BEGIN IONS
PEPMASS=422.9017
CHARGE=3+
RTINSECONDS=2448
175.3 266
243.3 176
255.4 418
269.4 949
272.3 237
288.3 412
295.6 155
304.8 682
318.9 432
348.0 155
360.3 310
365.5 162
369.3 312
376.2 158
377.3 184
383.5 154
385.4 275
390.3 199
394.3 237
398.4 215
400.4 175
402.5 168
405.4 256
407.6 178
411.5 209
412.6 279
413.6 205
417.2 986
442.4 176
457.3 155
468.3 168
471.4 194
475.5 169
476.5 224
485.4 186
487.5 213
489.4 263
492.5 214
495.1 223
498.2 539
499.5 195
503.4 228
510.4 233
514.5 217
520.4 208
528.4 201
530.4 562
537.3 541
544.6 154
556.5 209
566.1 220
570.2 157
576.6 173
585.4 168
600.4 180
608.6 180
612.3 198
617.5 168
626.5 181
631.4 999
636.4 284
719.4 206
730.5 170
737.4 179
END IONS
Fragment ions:
mz,ion
175.3,y1
269.4,b4²⁺
288.3,y2
318.9,b5²⁺
360.3,b6-H2O²⁺
369.3,b6²⁺
487.5,y8²⁺
530.4,y4
537.3,b4
631.4,y5
636.4,b5
730.5,y6
737.4,b6
Proposed sequence: HRNEVTIELR (secure)
Chemical formula: C53H91N19O17
Theoretical neutral mass: 1265.6840 Da
Precursor error: -0.6 ppm
Backbone bonds with an ion: 6 of 9
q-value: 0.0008
Observed mass: 1265.683 Da

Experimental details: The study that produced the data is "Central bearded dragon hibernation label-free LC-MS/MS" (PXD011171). The sample was taken from Pogona vitticeps. The enzyme used for digestion was trypsin. The peptides were measured on Orbitrap Fusion Lumos. Fragment m/z values are accurate only to about 0.5.